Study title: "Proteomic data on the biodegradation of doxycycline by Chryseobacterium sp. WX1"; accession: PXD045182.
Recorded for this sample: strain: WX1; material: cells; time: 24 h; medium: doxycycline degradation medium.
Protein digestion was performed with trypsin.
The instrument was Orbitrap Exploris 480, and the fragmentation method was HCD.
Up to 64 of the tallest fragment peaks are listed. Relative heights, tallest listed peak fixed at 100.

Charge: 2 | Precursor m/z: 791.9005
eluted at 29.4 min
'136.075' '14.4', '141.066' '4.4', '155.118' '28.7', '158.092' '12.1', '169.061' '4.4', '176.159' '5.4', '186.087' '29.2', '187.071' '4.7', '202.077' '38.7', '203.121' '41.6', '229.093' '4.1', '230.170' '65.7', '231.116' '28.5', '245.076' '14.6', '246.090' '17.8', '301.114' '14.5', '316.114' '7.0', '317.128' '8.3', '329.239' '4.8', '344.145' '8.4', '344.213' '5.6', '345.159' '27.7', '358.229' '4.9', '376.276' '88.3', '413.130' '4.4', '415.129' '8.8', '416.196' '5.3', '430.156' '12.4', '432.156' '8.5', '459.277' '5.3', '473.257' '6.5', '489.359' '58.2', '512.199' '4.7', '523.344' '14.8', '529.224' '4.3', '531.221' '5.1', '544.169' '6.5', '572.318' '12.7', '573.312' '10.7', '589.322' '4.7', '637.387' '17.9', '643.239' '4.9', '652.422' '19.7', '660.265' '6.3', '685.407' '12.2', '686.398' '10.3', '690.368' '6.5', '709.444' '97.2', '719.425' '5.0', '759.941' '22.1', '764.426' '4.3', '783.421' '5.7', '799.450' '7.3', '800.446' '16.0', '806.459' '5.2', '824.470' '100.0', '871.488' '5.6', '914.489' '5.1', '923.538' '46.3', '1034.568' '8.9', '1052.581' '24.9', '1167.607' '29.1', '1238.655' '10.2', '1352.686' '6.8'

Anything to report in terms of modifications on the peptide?
Yes. Modification entry: a TMT 6/10/11-plex tag on K12.

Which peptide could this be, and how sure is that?
VMNADEVDGYLK(tmt)
Confidence: very strong

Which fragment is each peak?
136.075 immonium Y
158.092 internal NA-CO
186.087 internal NA
187.071 internal AD
203.121 a2+
230.170 cleaved tag
231.116 b2+
245.076 internal DE
246.090 internal MN
301.114 internal NAD
316.114 internal ADE
317.128 internal MNA
344.145 internal DEV
345.159 b3+
376.276 y1+
416.196 b4+
430.156 internal NADE
432.156 internal MNAD
489.359 y2+
531.221 b5+
643.239 b6-NH3+
652.422 y3+
660.265 b6+
709.444 y4+
806.459 y5-H2O+
824.470 y5+
923.538 y6+
1034.568 y7-H2O+
1052.581 y7+
1167.607 y8+
1238.655 y9+
1352.686 y10+

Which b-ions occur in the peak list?
b2, b3, b4, b5 and b6.

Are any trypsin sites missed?
Zero missed sites.

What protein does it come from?
DUF4295 domain-containing protein (EU348_05880, A0A411DK50, Chryseobacterium indologenes), residues 38 to 49 (shared; other genes: 3).

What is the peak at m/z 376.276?
Assignment for m/z 376.276: y1+, i.e. the last residue (K), charge 1+.